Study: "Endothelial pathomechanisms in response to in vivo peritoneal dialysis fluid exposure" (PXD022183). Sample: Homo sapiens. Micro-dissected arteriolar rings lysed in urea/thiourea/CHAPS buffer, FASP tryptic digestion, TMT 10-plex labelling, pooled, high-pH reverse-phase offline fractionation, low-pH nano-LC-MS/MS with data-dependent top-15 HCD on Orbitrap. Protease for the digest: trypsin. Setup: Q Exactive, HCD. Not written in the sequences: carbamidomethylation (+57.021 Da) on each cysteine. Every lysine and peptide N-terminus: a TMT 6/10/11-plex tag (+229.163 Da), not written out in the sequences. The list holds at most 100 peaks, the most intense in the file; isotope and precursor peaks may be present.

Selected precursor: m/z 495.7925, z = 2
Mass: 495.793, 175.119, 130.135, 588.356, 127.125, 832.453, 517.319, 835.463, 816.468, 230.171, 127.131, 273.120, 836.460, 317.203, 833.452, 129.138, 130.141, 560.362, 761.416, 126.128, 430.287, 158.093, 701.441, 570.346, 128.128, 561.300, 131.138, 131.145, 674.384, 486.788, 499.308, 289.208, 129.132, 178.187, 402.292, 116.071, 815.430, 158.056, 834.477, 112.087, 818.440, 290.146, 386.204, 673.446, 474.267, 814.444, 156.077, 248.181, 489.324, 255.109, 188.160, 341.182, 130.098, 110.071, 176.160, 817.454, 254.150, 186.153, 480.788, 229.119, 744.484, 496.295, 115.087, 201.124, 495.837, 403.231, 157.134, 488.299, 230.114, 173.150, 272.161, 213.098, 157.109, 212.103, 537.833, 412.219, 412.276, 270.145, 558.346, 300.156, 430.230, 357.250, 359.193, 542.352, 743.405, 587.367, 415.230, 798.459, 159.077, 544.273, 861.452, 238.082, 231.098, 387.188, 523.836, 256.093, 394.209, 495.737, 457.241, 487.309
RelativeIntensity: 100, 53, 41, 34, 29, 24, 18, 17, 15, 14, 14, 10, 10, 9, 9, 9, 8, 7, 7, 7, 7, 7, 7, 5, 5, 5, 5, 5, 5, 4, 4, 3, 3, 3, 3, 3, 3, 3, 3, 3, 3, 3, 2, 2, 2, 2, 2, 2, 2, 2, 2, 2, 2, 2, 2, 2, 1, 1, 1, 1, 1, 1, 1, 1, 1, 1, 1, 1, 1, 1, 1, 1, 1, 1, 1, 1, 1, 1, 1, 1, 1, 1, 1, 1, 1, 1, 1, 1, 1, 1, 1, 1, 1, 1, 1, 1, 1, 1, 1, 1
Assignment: SLSAIDR, high, 99%
Modified residues: only the fixed ones | Monoisotopic mass: 989.5708 Da | Error: -0.4 ppm | From protein: Apoptosis-inducing factor 1, mitochondrial (AIFM1, O95831) | Organism: Homo sapiens | Precursor neutral mass: 989.570 Da
Fragment annotation: 175.12 [y1], 290.15 [y2], 403.23 [y3], 474.27 [y4], 561.30 [y5], 674.38 [y6], 317.20 [b1], 430.29 [b2], 517.32 [b3], 588.36 [b4], 701.44 [b5], 816.47 [b6], 157.11 [y1-H2O], 158.09 [y1-NH3], 273.12 [y2-NH3], 386.20 [y3-NH3], 457.24 [y4-NH3], 544.27 [y5-NH3], 412.28 [b2-H2O], 499.31 [b3-H2O], 570.35 [b4-H2O], 798.46 [b6-H2O], 289.21 [a1], 402.29 [a2], 489.32 [a3], 560.36 [a4], 673.45 [a5], 486.79 [precursor-H2O²⁺], 495.79 [precursor²⁺], 159.08 [internal SA], 201.12 [internal LS], 229.12 [internal ID], 254.15 [internal LSA-H2O], 272.16 [internal LSA], 300.16 [internal AID], 387.19 [internal SAID], 112.09 [imm R-NH3], 230.17 [intact tag], 126.13 [reporter], 127.13 [reporter], 127.13 [reporter], 128.13 [reporter], 129.13 [reporter], 129.14 [reporter], 130.14 [reporter], 130.14 [reporter], 131.14 [reporter], 131.15 [reporter], 496.30 [precursor²⁺+i]